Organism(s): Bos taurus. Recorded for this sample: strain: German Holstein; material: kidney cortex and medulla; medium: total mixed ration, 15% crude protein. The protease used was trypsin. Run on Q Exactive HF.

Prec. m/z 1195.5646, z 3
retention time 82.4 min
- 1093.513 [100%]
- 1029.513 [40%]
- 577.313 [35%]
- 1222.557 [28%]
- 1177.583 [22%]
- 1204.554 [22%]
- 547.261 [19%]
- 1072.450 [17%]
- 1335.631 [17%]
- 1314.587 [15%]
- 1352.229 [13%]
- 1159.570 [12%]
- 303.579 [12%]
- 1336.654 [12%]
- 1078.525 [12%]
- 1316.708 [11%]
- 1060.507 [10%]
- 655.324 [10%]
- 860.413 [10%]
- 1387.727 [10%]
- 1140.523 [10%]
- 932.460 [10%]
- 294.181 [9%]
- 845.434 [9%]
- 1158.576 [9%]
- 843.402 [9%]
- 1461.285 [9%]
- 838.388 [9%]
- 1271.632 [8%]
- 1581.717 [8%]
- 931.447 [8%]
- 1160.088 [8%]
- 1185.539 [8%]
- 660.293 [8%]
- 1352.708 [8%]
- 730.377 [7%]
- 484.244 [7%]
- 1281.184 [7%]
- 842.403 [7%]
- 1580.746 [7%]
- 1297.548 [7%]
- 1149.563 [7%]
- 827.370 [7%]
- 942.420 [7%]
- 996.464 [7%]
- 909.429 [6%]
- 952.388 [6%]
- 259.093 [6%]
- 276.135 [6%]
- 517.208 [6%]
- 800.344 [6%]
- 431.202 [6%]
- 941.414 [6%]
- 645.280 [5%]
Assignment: IGYNPDTVAFVPISGWNGDDMLEPSANM[Oxidation]PWFK
Confidence: 0.45
Observed mass: 3583.672 Da
Peak labels:
ion	m/z
y9	1093.513
y9-CH4SO	1029.513
y4	577.313
y10	1222.557
b11	1177.583
y21^2+	1204.554
y9^2+	547.261
y11	1335.631
b11-H2O	1159.570
b10	1078.525
b10-H2O	1060.507
internal PISGWN	655.324
b8	860.413
b13	1387.727
y8-CH4SO	932.460
y2	294.181
y7-CH4SO	845.434
b8-NH3	843.402
y6	838.388
y13	1581.717
b9	931.447
b6	660.293
b8-H2O	842.403
y8	996.464
y7	909.429
internal PSANM[Oxidation]	517.208